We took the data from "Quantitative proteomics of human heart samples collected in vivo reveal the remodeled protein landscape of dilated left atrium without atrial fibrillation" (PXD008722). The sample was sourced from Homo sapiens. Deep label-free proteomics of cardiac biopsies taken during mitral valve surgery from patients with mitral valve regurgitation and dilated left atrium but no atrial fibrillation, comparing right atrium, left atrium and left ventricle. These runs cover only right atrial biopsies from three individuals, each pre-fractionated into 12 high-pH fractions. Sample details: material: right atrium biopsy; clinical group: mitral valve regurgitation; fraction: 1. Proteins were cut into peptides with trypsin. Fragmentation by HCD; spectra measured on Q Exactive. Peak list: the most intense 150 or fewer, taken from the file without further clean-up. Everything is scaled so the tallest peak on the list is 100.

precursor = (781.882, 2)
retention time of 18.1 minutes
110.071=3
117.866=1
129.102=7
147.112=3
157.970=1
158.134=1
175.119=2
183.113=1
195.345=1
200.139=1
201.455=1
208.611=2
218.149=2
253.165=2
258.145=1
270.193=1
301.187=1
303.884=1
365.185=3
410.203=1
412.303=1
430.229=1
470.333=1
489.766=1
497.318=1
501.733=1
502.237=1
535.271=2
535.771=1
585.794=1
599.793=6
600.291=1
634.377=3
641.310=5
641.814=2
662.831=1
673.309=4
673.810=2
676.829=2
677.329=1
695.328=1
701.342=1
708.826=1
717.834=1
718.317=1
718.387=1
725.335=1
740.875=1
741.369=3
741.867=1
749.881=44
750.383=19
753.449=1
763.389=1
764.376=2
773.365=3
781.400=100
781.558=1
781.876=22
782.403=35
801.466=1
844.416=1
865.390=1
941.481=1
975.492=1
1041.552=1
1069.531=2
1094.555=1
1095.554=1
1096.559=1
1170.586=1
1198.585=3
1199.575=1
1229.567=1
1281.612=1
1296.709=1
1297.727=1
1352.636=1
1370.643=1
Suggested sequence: IRGIGHFC[Carbamidomethyl]QEM[Oxidation]AK
Est. probability: 99%
Modified residues: carbamidomethylation on C8 and oxidation on M11; Elemental formula: C66H107N21O19S2; Calculated monoisotopic mass: 1561.7494 Da; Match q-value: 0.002; Protein: Serine dehydratase-like (SDSL, Q96GA7); Residues: 49-61; Measured neutral mass: 1561.749 Da; Order not shown by the fragments: G3-G5, F7-C8
Fragment assignments:
| m/z | ion |
|---|---|
| 147.112 | y1 |
| 218.149 | y2 |
| 365.185 | y3 |
| 725.335 | y12++ |
| 270.193 | b2 |
| 497.318 | b5 |
| 634.377 | b6 |
| 941.481 | b8 |
| 1069.531 | b9 |
| 535.271 | b9++ |
| 1198.585 | b10 |
| 599.793 | b10++ |
| 673.309 | b11++ |
| 708.826 | b12++ |
| 129.102 | y1-H2O |
| 200.139 | y2-H2O |
| 301.187 | y3-CH4SO |
| 430.229 | y4-CH4SO |
| 718.317 | y6-CH4SO |
| 865.390 | y7-CH4SO |
| 1229.567 | y11-CH4SO |
| 253.165 | b2-NH3 |
| 1281.612 | b11-CH4SO |
| 1170.586 | a10 |
| 749.881 | parent-CH4SO++ |
| 773.365 | parent-NH3++ |
| 781.876 | parent++ |
| 110.071 | imm. H |
| 535.771 | b9++ isotope |
| 600.291 | b10++ isotope |
| 673.810 | b11++ isotope |
| 750.383 | parent-CH4SO++ isotope |